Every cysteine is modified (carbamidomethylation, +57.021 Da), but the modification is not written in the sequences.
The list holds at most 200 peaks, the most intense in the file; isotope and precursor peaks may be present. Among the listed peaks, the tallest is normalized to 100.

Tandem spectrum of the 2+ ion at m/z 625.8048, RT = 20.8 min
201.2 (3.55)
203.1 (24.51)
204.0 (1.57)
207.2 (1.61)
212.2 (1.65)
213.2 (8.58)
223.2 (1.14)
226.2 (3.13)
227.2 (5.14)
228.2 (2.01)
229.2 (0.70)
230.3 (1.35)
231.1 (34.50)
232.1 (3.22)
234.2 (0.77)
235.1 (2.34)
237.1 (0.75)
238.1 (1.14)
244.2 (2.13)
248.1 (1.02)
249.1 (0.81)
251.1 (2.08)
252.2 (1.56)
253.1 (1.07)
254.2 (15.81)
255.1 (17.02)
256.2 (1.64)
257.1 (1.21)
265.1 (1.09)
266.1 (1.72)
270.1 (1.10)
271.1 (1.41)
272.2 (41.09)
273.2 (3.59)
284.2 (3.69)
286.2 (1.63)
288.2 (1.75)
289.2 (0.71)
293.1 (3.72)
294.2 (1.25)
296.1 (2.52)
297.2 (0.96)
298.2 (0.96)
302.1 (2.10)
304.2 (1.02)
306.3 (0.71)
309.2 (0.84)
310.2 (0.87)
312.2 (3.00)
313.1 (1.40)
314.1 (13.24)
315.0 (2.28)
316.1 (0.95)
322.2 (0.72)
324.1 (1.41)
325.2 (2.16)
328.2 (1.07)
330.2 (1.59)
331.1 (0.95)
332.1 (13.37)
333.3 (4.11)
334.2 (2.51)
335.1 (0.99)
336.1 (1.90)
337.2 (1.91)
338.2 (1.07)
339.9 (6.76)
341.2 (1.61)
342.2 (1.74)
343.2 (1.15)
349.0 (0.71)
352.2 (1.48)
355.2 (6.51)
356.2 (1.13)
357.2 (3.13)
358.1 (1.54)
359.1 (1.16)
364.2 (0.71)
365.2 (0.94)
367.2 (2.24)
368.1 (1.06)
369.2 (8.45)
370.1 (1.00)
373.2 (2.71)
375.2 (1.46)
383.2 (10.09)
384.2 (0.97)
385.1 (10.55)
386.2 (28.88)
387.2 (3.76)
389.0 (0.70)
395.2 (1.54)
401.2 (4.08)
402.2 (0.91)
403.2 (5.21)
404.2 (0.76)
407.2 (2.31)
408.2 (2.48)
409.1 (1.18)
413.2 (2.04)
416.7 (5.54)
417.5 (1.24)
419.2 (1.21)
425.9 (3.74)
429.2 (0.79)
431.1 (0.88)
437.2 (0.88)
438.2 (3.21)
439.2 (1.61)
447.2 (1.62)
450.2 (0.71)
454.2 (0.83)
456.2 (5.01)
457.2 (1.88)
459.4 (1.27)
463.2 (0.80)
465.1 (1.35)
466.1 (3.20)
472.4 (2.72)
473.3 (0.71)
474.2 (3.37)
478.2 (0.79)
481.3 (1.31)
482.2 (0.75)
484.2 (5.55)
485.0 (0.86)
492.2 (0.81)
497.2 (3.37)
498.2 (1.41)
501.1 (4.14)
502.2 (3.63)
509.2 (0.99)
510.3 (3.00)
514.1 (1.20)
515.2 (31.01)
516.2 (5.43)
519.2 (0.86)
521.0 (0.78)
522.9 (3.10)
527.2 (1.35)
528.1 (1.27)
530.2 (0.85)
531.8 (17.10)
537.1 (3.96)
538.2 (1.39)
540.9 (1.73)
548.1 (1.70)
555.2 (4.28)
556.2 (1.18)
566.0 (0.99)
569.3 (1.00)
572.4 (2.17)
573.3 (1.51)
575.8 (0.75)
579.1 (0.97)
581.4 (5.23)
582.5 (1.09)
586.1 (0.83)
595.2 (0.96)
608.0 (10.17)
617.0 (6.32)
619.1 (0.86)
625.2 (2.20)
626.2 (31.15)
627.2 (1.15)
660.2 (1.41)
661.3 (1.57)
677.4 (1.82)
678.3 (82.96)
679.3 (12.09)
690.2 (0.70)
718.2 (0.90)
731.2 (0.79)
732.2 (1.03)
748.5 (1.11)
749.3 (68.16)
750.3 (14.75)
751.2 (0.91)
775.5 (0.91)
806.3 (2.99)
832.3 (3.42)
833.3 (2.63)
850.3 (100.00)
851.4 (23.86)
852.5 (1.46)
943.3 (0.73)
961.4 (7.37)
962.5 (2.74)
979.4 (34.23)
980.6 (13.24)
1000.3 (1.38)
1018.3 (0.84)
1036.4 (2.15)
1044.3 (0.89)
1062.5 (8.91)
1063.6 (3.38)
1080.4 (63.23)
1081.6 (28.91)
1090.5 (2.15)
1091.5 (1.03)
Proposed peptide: AVTETAYENPR
Conf.: confident
Modifications: none; Chemical formula: C53H83N15O20; Calculated monoisotopic mass: 1249.5939 Da; Explained intensity: 61%; Bond coverage: 7 of 10; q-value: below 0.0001; Precursor neutral mass: 1249.595 Da
Annotation: 254.2 [b3-H2O or y2-H2O], 255.1 [y2-NH3], 272.2 [y2 or b3], 369.2 [y3-NH3], 370.1 [y3-NH3 13C], 373.2 [a4], 383.2 [b4-H2O], 384.2 [b4-H2O 13C], 386.2 [y3], 387.2 [y3 13C], 401.2 [b4], 402.2 [b4 13C], 474.2 [a5], 484.2 [b5-H2O], 485.0 [b5-H2O 13C], 497.2 [y4-H2O], 498.2 [y4-H2O 13C], 515.2 [y4], 516.2 [y4 13C], 531.8 [y9-H2O^2+], 555.2 [b6-H2O], 556.2 [b6-H2O 13C], 678.3 [y5], 679.3 [y5 13C], 749.3 [y6], 750.3 [y6 13C], 832.3 [y7-H2O], 850.3 [y7], 851.4 [y7 13C], 979.4 [y8], 980.6 [y8 13C], 1062.5 [y9-H2O], 1063.6 [y9-H2O 13C], 1080.4 [y9], 1081.6 [y9 13C]

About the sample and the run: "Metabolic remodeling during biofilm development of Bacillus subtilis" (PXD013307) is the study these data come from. Sample organism: Bacillus subtilis subsp. subtilis NCIB 3610 = ATCC 6051 = DSM 10. Proteins were cut into peptides with trypsin. Precursors were fragmented using HCD. The fragment scans are low resolution (about ±0.5 m/z).